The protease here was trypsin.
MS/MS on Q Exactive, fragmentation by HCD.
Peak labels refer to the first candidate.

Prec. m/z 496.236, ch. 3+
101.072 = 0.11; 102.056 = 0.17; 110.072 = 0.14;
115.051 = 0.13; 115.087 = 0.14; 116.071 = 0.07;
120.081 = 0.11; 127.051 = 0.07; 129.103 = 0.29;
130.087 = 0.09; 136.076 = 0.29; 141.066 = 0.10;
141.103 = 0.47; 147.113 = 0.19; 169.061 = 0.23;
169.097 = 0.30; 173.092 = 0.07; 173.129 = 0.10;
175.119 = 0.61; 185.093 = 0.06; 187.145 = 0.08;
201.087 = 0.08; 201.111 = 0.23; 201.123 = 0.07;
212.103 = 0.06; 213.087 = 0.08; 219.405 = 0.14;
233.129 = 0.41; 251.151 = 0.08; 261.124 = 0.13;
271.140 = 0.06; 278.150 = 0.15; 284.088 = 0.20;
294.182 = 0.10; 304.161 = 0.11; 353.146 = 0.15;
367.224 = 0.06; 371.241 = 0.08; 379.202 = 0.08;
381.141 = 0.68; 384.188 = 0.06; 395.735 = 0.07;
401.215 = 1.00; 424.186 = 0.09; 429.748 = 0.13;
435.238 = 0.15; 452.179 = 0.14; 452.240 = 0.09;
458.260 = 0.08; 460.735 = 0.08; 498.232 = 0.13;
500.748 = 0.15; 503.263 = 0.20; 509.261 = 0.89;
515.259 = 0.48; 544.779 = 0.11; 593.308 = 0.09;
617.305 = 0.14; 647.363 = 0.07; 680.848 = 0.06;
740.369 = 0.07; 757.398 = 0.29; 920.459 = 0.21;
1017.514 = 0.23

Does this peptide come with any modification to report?
Yes, report a diglycine remnant of ubiquitin on K8.

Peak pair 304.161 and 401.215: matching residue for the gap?
That is a gap of 97.054, so it matches proline (P) (residue mass 97.053).

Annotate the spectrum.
[(175.119, "y1 +R"), (304.161, "y2 +E"), (401.215, "y3 +P"), (201.111, "y3 2+"), (515.259, "y4 +N"), (757.398, "y5 +K[+114.0429]"), (379.202, "y5 2+"), (920.459, "y6 +Y"), (460.735, "y6 2+"), (1017.514, "y7 +P"), (509.261, "y7 2+"), (544.779, "y8 2+ +A"), (593.308, "y9 2+ +P"), (384.188, "y3-NH3"), (498.232, "y4-NH3"), (740.369, "y5-NH3"), (500.748, "y7-NH3 2+"), (169.061, "b2-H2O"), (284.088, "b3-H2O"), (381.141, "b4-H2O"), (452.179, "b5-H2O"), (102.056, "a1"), (141.103, "int PA-CO"), (169.097, "int PA"), (185.093, "int DP-CO"), (212.103, "int NP"), (213.087, "int DP"), (233.129, "int PY-CO"), (261.124, "int PY"), (503.263, "int PYK[+114.0429]"), (617.305, "int PYK[+114.0429]N"), (136.076, "immonium Y")]

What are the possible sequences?
EGDPAPYK[+114.0429]NPER [secure, 99%]